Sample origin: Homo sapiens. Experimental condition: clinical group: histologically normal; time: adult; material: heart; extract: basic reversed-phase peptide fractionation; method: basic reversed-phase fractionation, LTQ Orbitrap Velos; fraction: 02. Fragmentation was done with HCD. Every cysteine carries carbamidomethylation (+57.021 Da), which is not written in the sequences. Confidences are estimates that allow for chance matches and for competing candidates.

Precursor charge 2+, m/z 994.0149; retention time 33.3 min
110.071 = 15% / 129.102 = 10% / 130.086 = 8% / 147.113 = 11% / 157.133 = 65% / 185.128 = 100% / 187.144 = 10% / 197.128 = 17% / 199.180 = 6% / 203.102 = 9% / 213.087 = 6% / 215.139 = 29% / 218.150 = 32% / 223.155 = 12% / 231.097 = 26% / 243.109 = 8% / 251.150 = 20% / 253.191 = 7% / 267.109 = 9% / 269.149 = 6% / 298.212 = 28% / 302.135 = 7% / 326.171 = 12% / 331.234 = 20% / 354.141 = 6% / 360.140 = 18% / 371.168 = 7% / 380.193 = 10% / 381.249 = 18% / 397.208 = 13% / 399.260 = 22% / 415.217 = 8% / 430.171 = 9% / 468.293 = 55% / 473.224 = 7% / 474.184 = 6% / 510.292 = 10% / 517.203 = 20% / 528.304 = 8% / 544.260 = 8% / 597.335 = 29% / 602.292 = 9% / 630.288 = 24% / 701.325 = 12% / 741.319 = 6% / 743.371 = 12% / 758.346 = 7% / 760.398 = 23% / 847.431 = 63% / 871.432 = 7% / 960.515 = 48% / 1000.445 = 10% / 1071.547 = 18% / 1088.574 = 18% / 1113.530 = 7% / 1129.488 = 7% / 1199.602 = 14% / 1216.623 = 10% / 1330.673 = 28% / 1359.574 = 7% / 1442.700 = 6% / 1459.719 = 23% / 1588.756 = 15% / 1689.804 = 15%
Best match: ALITEENQQLSYEHIAK
Posterior probability: 99%
Monoisotopic mass: 1986.0058 Da
Precursor error: +4.7 ppm
Cleavages seen: 15 of 16
Source protein: Titin (TTN, Q8WZ42)
Position in protein: 3766-3782
Protein's organism: Homo sapiens
Measured neutral mass: 1986.015 Da
Residues whose order the peaks leave open: A1-L2
Peak assignments:
110.071,Imm-H
129.102,y1-H2O
130.086,y1-NH3
147.113,y1
157.133,a2
185.128,b2
187.144,IT-CO internal
197.128,IT-H2O internal
203.102,TE-CO internal
213.087,TE-H2O internal
215.139,IT internal
218.150,y2
223.155,HI-CO internal
231.097,TE internal
243.109,NQ internal
251.150,HI internal
267.109,EH internal
298.212,b3
331.234,y3
360.140,TEE internal
371.168,NQQ internal
380.193,EHI internal
381.249,b4-H2O
399.260,b4
430.171,YEH internal
468.293,y4
473.224,ITEE internal
474.184,TEEN internal
510.292,b5-H2O
517.203,SYEH internal
528.304,b5
597.335,y5
743.371,y6-NH3
760.398,y6
847.431,y7
960.515,y8
1071.547,y9-NH3
1088.574,y9
1199.602,y10-NH3
1216.623,y10
1330.673,y11
1442.700,y12-NH3
1459.719,y12
1588.756,y13
1689.804,y14